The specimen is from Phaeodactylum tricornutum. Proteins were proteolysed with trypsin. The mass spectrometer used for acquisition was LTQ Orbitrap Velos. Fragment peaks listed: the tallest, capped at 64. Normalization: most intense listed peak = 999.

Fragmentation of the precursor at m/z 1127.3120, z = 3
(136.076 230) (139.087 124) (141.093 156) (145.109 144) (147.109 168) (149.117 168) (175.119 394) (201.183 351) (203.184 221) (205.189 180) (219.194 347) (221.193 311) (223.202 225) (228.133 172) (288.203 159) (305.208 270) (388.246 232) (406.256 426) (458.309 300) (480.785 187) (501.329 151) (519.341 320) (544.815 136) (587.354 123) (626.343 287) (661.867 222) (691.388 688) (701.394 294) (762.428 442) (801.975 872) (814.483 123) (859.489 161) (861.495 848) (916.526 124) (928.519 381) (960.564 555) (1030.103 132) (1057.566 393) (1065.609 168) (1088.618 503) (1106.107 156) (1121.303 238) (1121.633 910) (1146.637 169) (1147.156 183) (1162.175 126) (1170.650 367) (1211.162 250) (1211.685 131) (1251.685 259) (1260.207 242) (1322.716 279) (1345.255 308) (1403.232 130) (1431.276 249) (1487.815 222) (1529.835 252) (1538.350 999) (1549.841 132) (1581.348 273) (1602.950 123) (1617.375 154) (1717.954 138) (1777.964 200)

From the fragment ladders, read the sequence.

Converting the precursor at m/z 1127.3120 (3+) to neutral mass gives 3378.914 Da.

y ladder from the C-terminus, baseline water + proton = 19.018:
y1 175.119: +156.101 = R
y2 288.203: +113.084 = L/I
y4 458.309: +170.106 = possibly A + V, or G + L/I (order not shown)
y5 587.354: +129.045 = E
y6 701.394: +114.040 = N
y7 814.483: +113.089 = L/I
y8 928.519: +114.036 = N
y9 1057.566: +129.047 = E
y10 1170.650: +113.084 = L/I
y11 1602.950: +432.300 = K(+304.21)
The gap from the last y ion to the whole peptide (MH+) is 1776.97, which corresponds to a gap, left open

b ladder from the N-terminus, baseline proton = 1.007:
b1 406.256: +405.249 = T with the terminal +304.21
b2 519.341: +113.085 = L/I
b4 691.388: +172.047 = possibly D + G (order not shown)
b5 762.428: +71.040 = A
b6 861.495: +99.067 = V
b7 960.564: +99.069 = V
b8 1088.618: +128.054 = Q
b9 1251.685: +163.067 = Y
b10 1322.716: +71.031 = A
b12 1549.841: +227.125 = possibly A + R, or L/I + N, or Q + V (order not shown)
b14 1777.964: +228.123 = possibly D + L/I, or E + V (order not shown)

Together the steps give (itraq8)-TL(172.047 Da)AVVQYA(227.125 Da)(228.123 Da)K(itraq8)LENLNE(170.106 Da)LR, with each open stretch written as its mass. Mass does not tell L from I, so L stands for either.

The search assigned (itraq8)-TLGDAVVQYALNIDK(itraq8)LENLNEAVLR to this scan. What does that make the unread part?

- GD: calculated 172.048, observed 172.047
- LN: calculated 227.127, observed 227.125
- ID: calculated 228.111, observed 228.123
- AV: calculated 170.106, observed 170.106
Peptide mass: 3378.897 Da (calculated).

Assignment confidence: 99%
Peak annotations: 136.076 (immonium Y); 175.119 (y1); 228.133 (int VQ); 288.203 (y2); 406.256 (b1); 458.309 (y4); 501.329 (b2-H2O); 519.341 (b2); 587.354 (y5); 691.388 (b4); 701.394 (y6); 762.428 (b5); 801.975 (y11++); 814.483 (y7); 859.489 (y12++); 861.495 (b6); 928.519 (y8); 960.564 (b7); 1057.566 (y9); 1088.618 (b8); 1121.303 (precursor-H2O+++); 1121.633 (precursor-NH3+++); 1146.637 (y17++); 1162.175 (b16++); 1170.650 (y10); 1251.685 (b9); 1260.207 (y19++); 1322.716 (b10); 1345.255 (y21++); 1431.276 (y23++); 1487.815 (y24++); 1538.350 (b23-NH3++); 1549.841 (b12); 1602.950 (y11); 1717.954 (y12); 1777.964 (b14)